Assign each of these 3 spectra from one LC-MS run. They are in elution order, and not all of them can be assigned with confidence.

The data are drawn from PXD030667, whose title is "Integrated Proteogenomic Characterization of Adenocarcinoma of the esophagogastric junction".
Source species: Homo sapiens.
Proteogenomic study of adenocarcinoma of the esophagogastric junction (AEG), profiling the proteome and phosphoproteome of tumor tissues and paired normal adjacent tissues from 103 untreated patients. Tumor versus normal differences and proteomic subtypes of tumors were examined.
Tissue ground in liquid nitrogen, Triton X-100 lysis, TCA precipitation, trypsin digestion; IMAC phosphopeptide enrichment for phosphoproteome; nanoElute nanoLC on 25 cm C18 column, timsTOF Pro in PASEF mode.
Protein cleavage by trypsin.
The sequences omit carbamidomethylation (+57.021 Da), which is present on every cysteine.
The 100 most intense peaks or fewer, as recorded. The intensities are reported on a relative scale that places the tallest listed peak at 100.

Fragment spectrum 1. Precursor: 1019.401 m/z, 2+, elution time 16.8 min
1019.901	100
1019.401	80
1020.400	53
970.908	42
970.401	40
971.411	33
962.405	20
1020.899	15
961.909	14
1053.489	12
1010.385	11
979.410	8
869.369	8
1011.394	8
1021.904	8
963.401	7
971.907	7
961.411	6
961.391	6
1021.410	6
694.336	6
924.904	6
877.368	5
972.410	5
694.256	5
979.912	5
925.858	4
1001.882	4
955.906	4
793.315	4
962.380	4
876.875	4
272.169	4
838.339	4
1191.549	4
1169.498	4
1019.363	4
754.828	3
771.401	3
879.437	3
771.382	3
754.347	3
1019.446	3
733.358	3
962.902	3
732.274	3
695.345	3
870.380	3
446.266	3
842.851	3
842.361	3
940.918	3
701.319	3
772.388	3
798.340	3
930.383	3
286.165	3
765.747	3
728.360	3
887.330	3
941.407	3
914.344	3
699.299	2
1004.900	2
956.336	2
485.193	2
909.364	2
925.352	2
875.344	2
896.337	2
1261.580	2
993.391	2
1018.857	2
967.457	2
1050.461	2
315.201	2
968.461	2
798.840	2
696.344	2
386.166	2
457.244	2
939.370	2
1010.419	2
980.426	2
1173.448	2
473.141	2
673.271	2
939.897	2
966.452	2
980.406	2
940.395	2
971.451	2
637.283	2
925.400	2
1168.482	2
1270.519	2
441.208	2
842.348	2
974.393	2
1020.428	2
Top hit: TSS(+79.97)SSCSAHSSFSSTGQPR - tentative, 50% / T(+79.97)SSSSCSAHSSFSSTGQPR - doubtful, 30% / TSSS(+79.97)SCSAHSSFSSTGQPR - doubtful, 10% / TS(+79.97)SSSCSAHSSFSSTGQPR - doubtful, 5%
The peaks do not settle the modification site.
Precursor neutral mass: 2036.787 Da
Annotated peaks for the leading candidate: {"970.91": "precursor-H3PO4 2+ isotope", "970.40": "precursor-H3PO4 2+", "971.41": "precursor-H3PO4 2+ 2nd isotope", "1053.49": "y10", "1010.39": "precursor-H2O 2+", "971.91": "precursor-H3PO4 2+ 3rd isotope", "925.86": "y17 2+ isotope", "272.17": "y2", "754.83": "y14 2+", "879.44": "y8", "798.34": "y15 2+", "887.33": "b9-H3PO4", "925.35": "y17 2+", "1261.58": "y12", "967.46": "y9 isotope", "968.46": "y9 2nd isotope", "798.84": "y15 2+ isotope", "457.24": "y4", "966.45": "y9"}

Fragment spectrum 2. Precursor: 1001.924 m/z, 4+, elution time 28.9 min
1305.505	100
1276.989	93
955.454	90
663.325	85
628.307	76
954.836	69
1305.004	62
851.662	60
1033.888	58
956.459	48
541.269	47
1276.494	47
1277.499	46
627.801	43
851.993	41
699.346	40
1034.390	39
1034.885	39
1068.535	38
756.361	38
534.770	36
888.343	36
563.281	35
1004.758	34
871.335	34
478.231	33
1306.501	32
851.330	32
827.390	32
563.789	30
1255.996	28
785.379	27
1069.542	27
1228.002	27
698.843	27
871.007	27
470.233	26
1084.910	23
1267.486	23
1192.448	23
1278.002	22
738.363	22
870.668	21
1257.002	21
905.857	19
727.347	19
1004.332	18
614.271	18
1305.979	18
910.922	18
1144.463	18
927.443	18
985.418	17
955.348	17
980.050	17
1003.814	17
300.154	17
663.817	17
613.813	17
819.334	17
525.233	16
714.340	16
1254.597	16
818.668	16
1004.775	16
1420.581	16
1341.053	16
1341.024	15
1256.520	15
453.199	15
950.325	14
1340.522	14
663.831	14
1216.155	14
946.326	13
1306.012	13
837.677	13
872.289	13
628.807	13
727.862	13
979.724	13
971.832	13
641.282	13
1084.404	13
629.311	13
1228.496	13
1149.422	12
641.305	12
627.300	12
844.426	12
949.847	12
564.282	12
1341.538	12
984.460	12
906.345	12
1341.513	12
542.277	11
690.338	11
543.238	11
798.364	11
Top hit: AAAGAQASQAQLGEAAGPASETPAGTES(+79.97)PHSSAS(+79.97)PCQEHK - tentative, 45% / AAAGAQASQAQLGEAAGPASETPAGTES(+79.97)PHSS(+79.97)ASPCQEHK - doubtful, 10% / AAAGAQASQAQLGEAAGPASETPAGTESPHSS(+79.97)AS(+79.97)PCQEHK - doubtful, 5% / AAAGAQASQAQLGEAAGPASETPAGT(+79.97)ESPHSSAS(+79.97)PCQEHK - doubtful, 5%
The peaks do not settle the modification site.
Precursor neutral mass: 4003.667 Da
Annotated peaks for the leading candidate: {"1305.51": "y24 2+ isotope", "1276.99": "y23 2+ isotope", "955.45": "b11", "628.31": "b8", "1305.00": "y24 2+", "851.66": "y23 3+ isotope", "1033.89": "y18 2+", "956.46": "b11 isotope", "541.27": "b7", "1276.49": "y23 2+", "1277.50": "y23 2+ 2nd isotope", "851.99": "y23 3+ 2nd isotope", "1034.39": "y18 2+ isotope", "1034.89": "y18 2+ 2nd isotope", "1068.54": "b12", "756.36": "b9", "851.33": "y23 3+", "827.39": "b10", "1256.00": "y24-H3PO4 2+", "1069.54": "b12 isotope", "470.23": "b6", "1084.91": "y19 2+ isotope", "1267.49": "y23-H2O 2+", "1192.45": "y21 2+", "1278.00": "y23 2+ 3rd isotope", "738.36": "b9-H2O", "980.05": "y28 3+ isotope", "300.15": "int. LGE", "1254.60": "b14", "1341.02": "y25 2+ isotope", "1340.52": "y25 2+", "1306.01": "y24 2+ 2nd isotope", "979.72": "y28 3+", "1084.40": "y19 2+", "629.31": "b8 isotope", "949.85": "y16 2+", "542.28": "b7 isotope", "798.36": "y6"}

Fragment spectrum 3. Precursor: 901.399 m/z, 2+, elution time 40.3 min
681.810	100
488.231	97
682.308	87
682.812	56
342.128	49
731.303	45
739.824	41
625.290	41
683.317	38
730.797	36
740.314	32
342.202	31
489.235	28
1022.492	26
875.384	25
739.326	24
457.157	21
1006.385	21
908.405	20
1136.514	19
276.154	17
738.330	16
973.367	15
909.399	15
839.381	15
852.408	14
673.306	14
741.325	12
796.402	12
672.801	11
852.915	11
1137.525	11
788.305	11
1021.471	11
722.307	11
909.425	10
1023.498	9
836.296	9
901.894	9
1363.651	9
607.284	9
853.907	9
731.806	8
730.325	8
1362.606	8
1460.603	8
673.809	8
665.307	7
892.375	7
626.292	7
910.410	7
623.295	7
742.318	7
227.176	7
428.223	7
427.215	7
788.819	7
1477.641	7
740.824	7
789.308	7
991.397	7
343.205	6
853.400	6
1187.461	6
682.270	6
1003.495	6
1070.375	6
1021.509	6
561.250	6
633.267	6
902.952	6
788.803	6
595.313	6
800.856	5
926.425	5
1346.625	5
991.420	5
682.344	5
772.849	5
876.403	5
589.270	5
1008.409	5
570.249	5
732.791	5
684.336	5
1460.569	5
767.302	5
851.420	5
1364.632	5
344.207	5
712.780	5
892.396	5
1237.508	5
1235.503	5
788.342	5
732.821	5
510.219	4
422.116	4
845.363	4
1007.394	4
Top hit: LLDPEDIS(+79.97)VDHPDEK - confident, 99%
Elemental formula: C74H117N18O32P
Cleavages seen: 9 of 14
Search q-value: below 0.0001
Precursor neutral mass: 1800.783 Da
Annotated peaks: {"681.81": "y12-H3PO4 2+", "488.23": "y4", "682.31": "y12-H3PO4 2+ isotope", "682.81": "y12-H3PO4 2+ 2nd isotope", "342.13": "int. DPE", "731.30": "y12 2+ isotope", "739.82": "y13-H3PO4 2+ isotope", "625.29": "y5", "683.32": "y12-H3PO4 2+ 3rd isotope", "730.80": "y12 2+", "740.31": "y6", "342.20": "b3", "489.24": "y4 isotope", "739.33": "y13-H3PO4 2+", "457.16": "int. DPED", "1006.39": "y8", "908.41": "y8-H3PO4", "1136.51": "y10-H3PO4", "276.15": "y2", "839.38": "y7", "852.41": "precursor-H3PO4 2+", "796.40": "b7", "852.92": "precursor-H3PO4 2+ isotope", "1137.53": "y10-H3PO4 isotope", "788.31": "y13 2+", "1021.47": "y9-H3PO4", "722.31": "y6-H2O", "607.28": "y5-H2O", "731.81": "y12 2+ 2nd isotope", "1362.61": "y12-H3PO4", "1460.60": "y12", "665.31": "b6-H2O", "626.29": "y5 isotope", "227.18": "b2", "1477.64": "y13-H3PO4", "789.31": "y13 2+ 2nd isotope", "343.21": "b3 isotope", "682.27": "y11 2+", "788.80": "y13 2+ isotope", "892.40": "precursor-H2O 2+", "1007.39": "y8 isotope"}